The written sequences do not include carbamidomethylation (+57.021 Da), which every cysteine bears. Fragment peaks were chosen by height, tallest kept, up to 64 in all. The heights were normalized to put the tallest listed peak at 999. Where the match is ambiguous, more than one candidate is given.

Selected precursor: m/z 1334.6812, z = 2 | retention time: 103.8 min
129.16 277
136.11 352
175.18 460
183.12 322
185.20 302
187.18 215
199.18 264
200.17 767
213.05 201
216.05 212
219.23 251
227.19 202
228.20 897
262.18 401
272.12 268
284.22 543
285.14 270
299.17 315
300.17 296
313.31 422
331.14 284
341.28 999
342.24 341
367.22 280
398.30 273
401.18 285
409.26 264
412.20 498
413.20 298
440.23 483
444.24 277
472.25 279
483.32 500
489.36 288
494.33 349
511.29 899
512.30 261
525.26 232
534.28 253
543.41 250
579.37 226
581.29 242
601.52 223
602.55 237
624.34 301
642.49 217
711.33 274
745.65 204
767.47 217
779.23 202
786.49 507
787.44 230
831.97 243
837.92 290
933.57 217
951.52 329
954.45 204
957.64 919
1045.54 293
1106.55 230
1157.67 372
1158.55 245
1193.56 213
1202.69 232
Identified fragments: immonium Y 136.11, y1+ 175.18, a2+ 200.17, b2+ 228.20, y2-NH3+ 272.12, a3+ 313.31, b3+ 341.28, b4+ 440.23, y4-NH3+ 472.25, a5+ 483.32, y4+ 489.36, b5-NH3+ 494.33, b5+ 511.29, b5+ isotope 512.30, b6+ 624.34, y7+ 786.49, y7+ isotope 787.44, y16++ 957.64, y10+ 1193.56
Candidates, best first:
1) NLLVAIMPWEGHNYEDAIILSNR (prob. 0.99)
Modified residues: none
Explained intensity: 43%
Backbone bonds with an ion: 10 of 22
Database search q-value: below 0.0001
Source protein: DNA-directed RNA polymerase subunit beta (rpoB, P60281)
Neutral mass: 2667.348 Da

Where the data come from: The sample was taken from Mycolicibacterium smegmatis. Protease for the digest: trypsin. The experiment used Orbitrap Fusion as its mass spectrometer. The fragment scans are low resolution (about ±0.5 m/z).